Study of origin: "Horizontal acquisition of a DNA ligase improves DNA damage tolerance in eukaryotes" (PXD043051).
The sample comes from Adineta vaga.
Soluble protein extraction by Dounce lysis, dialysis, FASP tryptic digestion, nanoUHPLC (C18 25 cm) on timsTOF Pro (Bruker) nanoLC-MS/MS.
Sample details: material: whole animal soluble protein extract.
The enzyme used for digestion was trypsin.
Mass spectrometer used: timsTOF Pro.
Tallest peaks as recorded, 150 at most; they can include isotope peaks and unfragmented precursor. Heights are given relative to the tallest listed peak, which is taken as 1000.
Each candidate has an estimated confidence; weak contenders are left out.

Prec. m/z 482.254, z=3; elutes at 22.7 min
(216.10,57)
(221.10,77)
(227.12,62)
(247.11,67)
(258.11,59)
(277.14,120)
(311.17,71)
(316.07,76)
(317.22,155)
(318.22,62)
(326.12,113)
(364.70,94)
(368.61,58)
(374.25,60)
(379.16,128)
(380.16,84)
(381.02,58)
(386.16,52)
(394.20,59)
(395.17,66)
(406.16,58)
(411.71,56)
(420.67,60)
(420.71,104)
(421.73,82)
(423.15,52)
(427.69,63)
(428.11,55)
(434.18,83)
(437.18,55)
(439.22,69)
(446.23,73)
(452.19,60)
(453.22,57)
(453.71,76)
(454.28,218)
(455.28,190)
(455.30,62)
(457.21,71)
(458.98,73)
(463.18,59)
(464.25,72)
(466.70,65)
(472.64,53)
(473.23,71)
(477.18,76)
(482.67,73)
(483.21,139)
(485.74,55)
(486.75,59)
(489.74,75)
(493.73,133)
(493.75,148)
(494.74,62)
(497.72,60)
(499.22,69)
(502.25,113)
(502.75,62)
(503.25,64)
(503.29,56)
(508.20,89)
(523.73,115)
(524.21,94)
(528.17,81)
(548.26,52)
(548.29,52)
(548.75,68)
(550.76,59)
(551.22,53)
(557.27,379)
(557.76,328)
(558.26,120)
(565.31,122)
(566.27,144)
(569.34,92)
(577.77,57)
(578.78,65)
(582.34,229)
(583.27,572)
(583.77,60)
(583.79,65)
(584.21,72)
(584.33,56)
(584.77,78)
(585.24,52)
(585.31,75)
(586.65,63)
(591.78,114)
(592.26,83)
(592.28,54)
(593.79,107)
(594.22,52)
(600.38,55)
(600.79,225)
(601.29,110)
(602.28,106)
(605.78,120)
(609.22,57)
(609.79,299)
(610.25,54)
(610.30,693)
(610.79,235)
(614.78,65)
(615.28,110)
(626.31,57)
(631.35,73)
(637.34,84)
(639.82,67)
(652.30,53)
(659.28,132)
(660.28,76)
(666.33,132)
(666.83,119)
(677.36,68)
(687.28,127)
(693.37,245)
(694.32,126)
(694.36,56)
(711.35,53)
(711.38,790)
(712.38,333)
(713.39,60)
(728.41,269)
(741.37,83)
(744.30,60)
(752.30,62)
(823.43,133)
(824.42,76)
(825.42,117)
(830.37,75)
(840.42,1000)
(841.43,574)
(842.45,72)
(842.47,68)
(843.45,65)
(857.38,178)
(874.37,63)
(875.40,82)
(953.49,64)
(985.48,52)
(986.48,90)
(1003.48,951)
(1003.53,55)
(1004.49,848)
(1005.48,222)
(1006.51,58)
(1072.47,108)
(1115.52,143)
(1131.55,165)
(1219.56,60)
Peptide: IISQYEEQHGLK
Certainty: high
Modifications: none
Elemental formula: C64H101N17O21
Calculated mass: 1443.7358 Da
Stretches of unproven order: G10-K12
What each peak is: 840.42 y7 | 1003.48 y8 | 1004.49 y8 isotope | 711.38 y6 | 841.43 y7 isotope | 557.27 y9-H2O 2+ | 712.38 y6 isotope | 557.76 y9-NH3 2+ | 609.79 y10 2+ | 693.37 y6-H2O | 582.34 y5 | 600.79 y10-H2O 2+ | 1005.48 y8 2nd isotope | 454.28 y4 | 1131.55 y9 | 317.22 y3 | 566.27 y9 2+ | 493.73 y8-NH3 2+ | 666.33 y11 2+ | 379.16 SQY internal | 565.31 y5-NH3 | 558.26 y9-NH3 2+ isotope | 666.83 y11 2+ isotope | 502.25 y8 2+ | 601.29 y10-H2O 2+ isotope | 420.71 y7 2+ | 508.20 SQYE internal | 584.77 b10-NH3 2+ | 395.17 EQH internal | 318.22 y3 isotope | 452.19 EQHG internal | 713.39 y6 2nd isotope | 258.11 EQ internal | 216.10 SQ internal | 411.71 y7-H2O 2+ | 694.36 y6-NH3 | 985.48 y8-H2O